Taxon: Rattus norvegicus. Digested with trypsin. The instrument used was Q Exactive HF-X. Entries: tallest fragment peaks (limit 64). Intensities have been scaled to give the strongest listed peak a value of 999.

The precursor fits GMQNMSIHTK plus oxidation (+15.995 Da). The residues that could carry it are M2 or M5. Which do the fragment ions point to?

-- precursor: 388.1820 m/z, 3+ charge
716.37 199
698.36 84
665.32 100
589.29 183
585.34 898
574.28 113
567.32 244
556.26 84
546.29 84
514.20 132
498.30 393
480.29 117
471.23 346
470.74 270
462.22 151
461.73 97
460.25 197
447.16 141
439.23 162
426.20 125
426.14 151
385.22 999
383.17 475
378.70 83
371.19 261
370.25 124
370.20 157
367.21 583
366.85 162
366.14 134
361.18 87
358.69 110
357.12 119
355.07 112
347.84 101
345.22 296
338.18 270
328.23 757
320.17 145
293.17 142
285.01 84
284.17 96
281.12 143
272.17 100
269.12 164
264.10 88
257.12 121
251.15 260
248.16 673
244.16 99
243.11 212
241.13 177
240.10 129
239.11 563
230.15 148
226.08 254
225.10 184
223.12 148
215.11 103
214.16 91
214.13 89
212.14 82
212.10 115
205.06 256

The fragment evidence, y6++ at 358.69, b4 at 447.16 and y6 at 716.37, agrees with M2 but not with M5. The modification is placed on M2, which gives GM[+15.9949]QNMSIHTK.

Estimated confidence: 98%
Explained peaks:
248.16	y2
385.22	y3
498.30	y4
585.34	y5
293.17	y5++
716.37	y6
358.69	y6++
447.16	b4
230.15	y2-H2O
367.21	y3-H2O
480.29	y4-H2O
567.32	y5-H2O
284.17	y5-H2O++
698.36	y6-H2O
470.74	y8-H2O++
471.23	y8-NH3++
366.85	parent-CH4SO+++
320.17	int. SIH-H2O
338.18	int. SIH
439.23	int. SIHT